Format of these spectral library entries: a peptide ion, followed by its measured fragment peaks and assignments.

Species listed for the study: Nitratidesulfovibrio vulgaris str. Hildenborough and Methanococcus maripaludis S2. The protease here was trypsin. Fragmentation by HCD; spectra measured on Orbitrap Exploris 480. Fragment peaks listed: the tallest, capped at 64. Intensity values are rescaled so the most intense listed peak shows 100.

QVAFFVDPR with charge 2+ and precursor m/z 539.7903
[101.071,2] a1
[120.081,24] imm. F
[129.103,3]
[143.118,3]
[147.113,1]
[155.119,1]
[157.134,1]
[173.129,3]
[175.120,6] y1
[182.129,6]
[183.114,8]
[191.118,3] internal-AF-CO
[200.140,16] a2
[201.124,1]
[210.125,5] b2-H2O
[211.108,2] b2-NH3
[219.114,2] internal-AF
[228.135,7] b2
[233.166,1]
[235.109,15]
[254.156,1]
[255.146,4] y2-NH3
[263.104,7]
[267.150,2] internal-FF-CO
[272.173,100] y2
[275.172,2]
[281.162,5] b3-H2O
[282.144,3] b3-NH3
[295.145,2] internal-FF
[299.172,4] b3
[334.141,5]
[362.173,2] internal-FVD
[366.182,1] internal-AFF
[372.735,1]
[387.199,1] y3
[388.255,2]
[400.235,1]
[401.219,3]
[408.255,4]
[428.233,3] b4-H2O
[429.215,5] b4-NH3
[446.241,1] b4
[458.311,2]
[481.793,1]
[482.289,2]
[486.269,4] y4
[516.353,2]
[530.786,2] precursor-H2O^2+
[575.297,3] b5-H2O
[576.289,1] b5-NH3
[593.330,1]
[631.381,7]
[633.338,13] y5
[669.394,1]
[674.367,2] b6-H2O
[744.467,7]
[764.390,1]
[780.408,8] y6
[789.397,16] b7-H2O
[815.501,9]
[851.446,19] y7
[877.482,2]
[950.518,1] y8
Est. probability: 99%

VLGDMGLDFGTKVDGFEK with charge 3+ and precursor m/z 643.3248
[104.053,10] imm. M
[120.081,5] imm. F
[129.102,8] y1-H2O
[130.066,4]
[130.087,3] y1-NH3
[136.076,3]
[143.119,3]
[147.114,7] y1
[159.092,12]
[185.166,61] a2
[201.124,3]
[213.161,19] b2
[258.145,3] y2-H2O
[260.141,4]
[270.125,16]
[276.156,5] y2
[286.141,9] internal-LGD
[288.135,12]
[304.098,5] internal-GDM
[361.119,7] internal-GDMG
[377.218,19]
[385.209,3] b4
[401.165,25]
[417.182,6] internal-LGDM
[419.176,9]
[430.280,3]
[446.208,6]
[474.203,6]
[480.248,13] y4
[504.264,4]
[564.292,9] y10^2+
[589.231,3]
[595.275,7] y5
[615.364,17]
[621.808,6] y11^2+
[626.862,5]
[634.338,6]
[634.831,5]
[656.375,9]
[678.350,6] y12^2+
[694.340,6] y6
[706.859,22] y13^2+
[753.429,100]
[763.367,4] y14-H2O^2+
[772.380,23] y14^2+
[801.974,6]
[822.438,5] y7
[829.898,7] y15^2+
[849.398,6] y16-H2O^2+
[858.406,62] y16^2+
[866.512,17]
[914.946,17] y17^2+
[915.974,3]
[923.482,4] y8
[980.509,21] y9
[981.499,7]
[997.553,20]
[1098.610,7]
[1127.577,18] y10
[1236.564,4]
[1242.605,21] y11
[1355.685,3] y12
[1412.714,6] y13
[1413.696,4]
Est. probability: 99%

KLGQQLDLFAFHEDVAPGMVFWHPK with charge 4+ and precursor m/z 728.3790
[104.053,40] imm. M
[110.072,25] imm. H
[120.081,33] imm. F
[129.103,44] y1-H2O
[136.076,20]
[147.113,10] y1
[155.082,15] internal-PG
[226.156,13] y2-H2O
[244.166,30] y2
[324.147,10] internal-WH
[357.692,11] y5^2+
[381.226,18] y3
[471.215,29] internal-FWH
[503.747,11]
[549.785,40] y9^2+
[567.307,31] y4
[600.286,10]
[606.810,17]
[650.367,12]
[663.874,12]
[685.365,17]
[685.698,25]
[686.415,14]
[707.710,12]
[714.375,79] y5
[721.405,20]
[722.060,23]
[722.392,71]
[764.401,13] b13^2+
[783.437,12] b7
[791.955,22]
[801.450,24]
[813.442,42] y6
[821.919,65] b14^2+
[834.483,15]
[855.380,20]
[857.463,27]
[871.454,61] b15^2+
[893.472,10]
[906.973,91] b16^2+
[913.497,27]
[914.515,24]
[918.516,16]
[926.448,10]
[944.485,11] y7
[954.436,23]
[970.572,21]
[971.563,12]
[979.017,27]
[979.519,46]
[984.009,55] b18^2+
[1001.506,20] y8
[1006.492,10]
[1011.528,9]
[1023.475,9]
[1027.548,67]
[1028.045,100]
[1049.533,22] b19^2+
[1050.511,13]
[1067.523,14]
[1098.562,18] y9
[1099.563,19] y9 isotope
[1118.595,18]
[1124.547,13]
Est. probability: 99%

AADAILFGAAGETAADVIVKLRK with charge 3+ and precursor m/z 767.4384
[102.056,12] imm. E
[120.081,24] imm. F
[129.102,64] y1-H2O
[136.076,34]
[143.082,8] b2
[143.118,42]
[147.114,11] y1
[171.113,21]
[199.181,10] internal-IL-CO
[201.124,11]
[227.176,11] internal-IL
[233.165,8]
[245.078,9]
[258.110,35] b3
[267.110,10]
[300.157,9] internal-DAI
[301.152,11] a4
[329.146,47] b4
[334.177,15]
[371.191,13]
[397.210,8]
[414.238,16] a5
[442.231,32] b5
[517.336,8]
[544.397,9] y4
[555.313,14] b6
[588.374,10]
[669.355,9]
[680.335,9]
[700.422,25] y13^2+
[700.910,13]
[702.422,25]
[735.937,24] y14^2+
[771.463,19] y15^2+
[773.454,41]
[799.967,82] y16^2+
[801.408,8]
[837.452,12]
[855.618,9] y7
[856.976,10]
[871.449,13]
[872.535,20]
[873.505,100] y17^2+
[878.472,11]
[886.484,10]
[930.045,87] y18^2+
[931.035,12]
[951.527,15]
[954.485,8]
[963.490,8]
[966.192,9]
[970.653,8] y8
[971.608,9]
[986.591,16] y19^2+
[1037.549,10]
[1041.689,14] y9
[1048.037,16]
[1053.547,8]
[1058.557,9]
[1097.564,12]
[1098.079,9]
[1112.715,13] y10
[1213.768,21] y11
[1399.845,14] y13
Est. probability: 99%

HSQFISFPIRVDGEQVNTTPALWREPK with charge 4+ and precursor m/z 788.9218
[110.072,34] imm. H
[120.081,13] imm. F
[129.103,17] y1-H2O
[136.076,24]
[147.113,6] y1
[198.089,6] internal-SQ-H2O
[216.099,8] internal-SQ
[225.099,20] b2
[235.145,25]
[244.167,15] y2
[263.140,6]
[498.787,44] y8^2+
[613.313,7] b5
[680.014,10]
[686.018,8] b18^3+
[708.024,11]
[713.696,9]
[715.392,13] y5
[746.426,8]
[753.412,6] internal-PALWRE
[773.658,6]
[779.907,6]
[780.163,8]
[780.411,12]
[784.414,13] precursor-H2O^4+
[784.664,33] precursor-NH3^4+
[784.913,27] precursor-NH3^4+ isotope
[807.411,22] b14^2+
[815.928,6]
[828.477,9] y6
[847.428,8]
[857.448,6]
[862.432,8] b15-H2O^2+
[871.442,52] b15^2+
[899.514,9] y7
[906.973,7]
[911.963,7] b16-H2O^2+
[920.221,11]
[920.473,17]
[920.970,34] b16^2+
[934.506,6]
[969.503,7]
[970.503,11] y17^2+
[971.190,7]
[977.192,6]
[977.509,7]
[978.010,16]
[978.496,17]
[979.521,8]
[980.509,7]
[996.567,100] y8
[1005.864,6] y26^3+
[1006.231,11]
[1006.501,11]
[1019.515,10] b18-H2O^2+
[1028.526,5] b18^2+
[1057.046,5]
[1070.534,8] b19-NH3^2+
[1079.043,6] b19^2+
[1097.617,10] y9
[1134.559,7]
[1194.609,5]
[1198.666,6] y10
[1312.703,6]
Est. probability: 99%